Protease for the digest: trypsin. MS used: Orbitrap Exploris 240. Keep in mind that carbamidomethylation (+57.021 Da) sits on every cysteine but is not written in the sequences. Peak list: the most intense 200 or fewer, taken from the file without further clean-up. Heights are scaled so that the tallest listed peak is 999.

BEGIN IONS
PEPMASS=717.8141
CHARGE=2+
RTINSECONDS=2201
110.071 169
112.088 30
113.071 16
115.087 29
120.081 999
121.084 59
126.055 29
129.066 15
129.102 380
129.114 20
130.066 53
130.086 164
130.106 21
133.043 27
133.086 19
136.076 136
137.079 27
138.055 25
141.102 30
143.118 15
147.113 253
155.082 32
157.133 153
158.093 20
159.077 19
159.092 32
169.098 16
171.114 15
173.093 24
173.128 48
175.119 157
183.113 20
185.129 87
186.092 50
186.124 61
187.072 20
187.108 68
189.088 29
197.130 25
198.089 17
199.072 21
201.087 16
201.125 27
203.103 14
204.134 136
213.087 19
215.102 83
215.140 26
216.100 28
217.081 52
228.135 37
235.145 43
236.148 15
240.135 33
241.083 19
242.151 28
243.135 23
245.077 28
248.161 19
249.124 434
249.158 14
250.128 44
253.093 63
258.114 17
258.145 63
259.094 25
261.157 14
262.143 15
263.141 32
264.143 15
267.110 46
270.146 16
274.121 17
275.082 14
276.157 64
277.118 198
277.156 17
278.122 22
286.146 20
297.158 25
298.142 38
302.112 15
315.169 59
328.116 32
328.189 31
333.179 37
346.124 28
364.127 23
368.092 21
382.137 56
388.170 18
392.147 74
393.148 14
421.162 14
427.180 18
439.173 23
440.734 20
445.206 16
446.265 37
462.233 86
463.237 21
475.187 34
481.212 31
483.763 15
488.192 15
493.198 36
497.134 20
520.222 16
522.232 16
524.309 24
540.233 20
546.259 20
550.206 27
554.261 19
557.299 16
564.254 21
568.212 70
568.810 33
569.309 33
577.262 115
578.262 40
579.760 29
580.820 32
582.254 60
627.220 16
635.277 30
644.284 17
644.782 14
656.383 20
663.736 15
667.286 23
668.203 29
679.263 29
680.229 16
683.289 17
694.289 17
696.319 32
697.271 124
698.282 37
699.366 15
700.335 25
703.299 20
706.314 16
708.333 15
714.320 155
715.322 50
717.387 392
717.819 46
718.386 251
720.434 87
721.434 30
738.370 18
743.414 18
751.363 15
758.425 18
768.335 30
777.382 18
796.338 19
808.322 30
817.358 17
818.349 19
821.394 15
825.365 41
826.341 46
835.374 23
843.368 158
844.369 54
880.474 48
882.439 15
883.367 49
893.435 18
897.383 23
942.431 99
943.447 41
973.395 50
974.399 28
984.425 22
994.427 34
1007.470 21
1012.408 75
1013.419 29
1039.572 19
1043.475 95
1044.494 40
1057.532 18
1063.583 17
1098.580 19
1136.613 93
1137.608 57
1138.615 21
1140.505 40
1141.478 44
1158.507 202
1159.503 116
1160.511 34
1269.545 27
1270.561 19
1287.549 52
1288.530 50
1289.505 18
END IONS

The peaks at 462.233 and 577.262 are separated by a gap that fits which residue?
The spacing comes out at 115.029. That corresponds to aspartate (D), residue mass 115.027.

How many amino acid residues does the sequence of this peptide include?
11 residues long.

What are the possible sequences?
* FEDTVEHDWEK, 99%

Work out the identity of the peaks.
H immonium at 110.071, F immonium at 120.081, F immonium isotope at 121.084, y(1)-H2O at 129.102, y(1)-NH3 at 130.086, y(1) at 147.113, W immonium at 159.092, int(TV-CO) at 173.128, int(TV-H2O) at 183.113, int(DT-CO) at 189.088, int(DT-H2O) at 199.072, int(TV) at 201.125, int(DT) at 217.081, int(ED) at 245.077, a(2) at 249.124, a(2) isotope at 250.128, int(HD) at 253.093, y(2)-H2O at 258.145, int(EH) at 267.110, int(DW-CO) at 274.121, y(2) at 276.157, b(2) at 277.118, b(2) isotope at 278.122, int(DW) at 302.112, int(EDT-H2O) at 328.116, int(EDT) at 346.124, int(EHD-H2O) at 364.127, int(EHD) at 382.137, b(3) at 392.147, b(3) isotope at 393.148, int(HDW) at 439.173, y(3)-NH3 at 445.206, y(3) at 462.233, y(3) isotope at 463.237, b(4)-H2O at 475.187, b(4) at 493.198, int(EHDW) at 568.212, y(4) at 577.262, y(4) isotope at 578.262, y(9)^2 at 579.760, y(10)-H2O^2 at 635.277, y(10)^2 at 644.284, y(10)^2 isotope at 644.782, y(5)-H2O at 696.319, b(6)-H2O at 703.299, y(5) at 714.320, y(5) isotope at 715.322, y(6)-H2O at 825.365, y(6)-NH3 at 826.341, y(6) at 843.368, y(6) isotope at 844.369, y(7) at 942.431, b(8) at 973.395, b(8) isotope at 974.399, y(8) at 1043.475, y(9)-H2O at 1140.505, b(9)-H2O at 1141.478, y(9) at 1158.507, y(9) isotope at 1159.503, y(9) 2nd isotope at 1160.511, y(10)-H2O at 1269.545, y(10) at 1287.549, b(10) at 1288.530

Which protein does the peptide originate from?
Thioredoxin reductase 1, cytoplasmic (TXNRD1, G1SKS9), residues 344 to 354.

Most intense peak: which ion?
Ion: F immonium. m/z: 120.081. Corresponds to the immonium ion of phenylalanine.